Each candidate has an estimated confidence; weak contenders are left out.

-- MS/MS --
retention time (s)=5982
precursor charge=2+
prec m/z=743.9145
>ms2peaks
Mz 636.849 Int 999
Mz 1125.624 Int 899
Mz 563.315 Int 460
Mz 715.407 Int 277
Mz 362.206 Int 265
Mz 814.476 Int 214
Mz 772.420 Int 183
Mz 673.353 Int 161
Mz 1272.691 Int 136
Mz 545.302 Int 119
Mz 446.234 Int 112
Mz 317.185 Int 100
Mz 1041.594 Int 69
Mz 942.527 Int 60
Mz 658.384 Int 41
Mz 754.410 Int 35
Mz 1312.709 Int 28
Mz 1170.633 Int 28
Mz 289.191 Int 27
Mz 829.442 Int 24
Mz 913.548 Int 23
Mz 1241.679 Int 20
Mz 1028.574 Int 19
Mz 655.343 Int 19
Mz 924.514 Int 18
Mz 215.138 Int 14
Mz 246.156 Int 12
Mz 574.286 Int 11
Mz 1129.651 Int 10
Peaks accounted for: 246.156 y2+ | 446.234 y4+ | 545.302 y5+ | 658.384 y6+ | 715.407 y7+ | 814.476 y8+ | 913.548 y9+ | 1028.574 y10+ | 1125.624 y11+ | 563.315 y11++ | 1272.691 y12+ | 636.849 y12++ | 215.138 b2+ | 362.206 b3+ | 574.286 b5+ | 673.353 b6+ | 772.420 b7+ | 829.442 b8+ | 942.527 b9+ | 1041.594 b10+ | 1170.633 b11+ | 1241.679 b12+ | 1312.709 b13+ | 655.343 b6-H2O+ | 754.410 b7-H2O+ | 924.514 b9-H2O+
Peptide matches: {"TLFPDVVGLVEAAR": "99%"}
Elemental formula: C68H111N17O20
Monoisotopic mass: 1485.8191 Da
Error: -3.1 ppm
Matched intensity: 97%

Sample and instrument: The digesting enzyme was trypsin. Fragmentation: CID; instrument: LTQ Orbitrap Velos.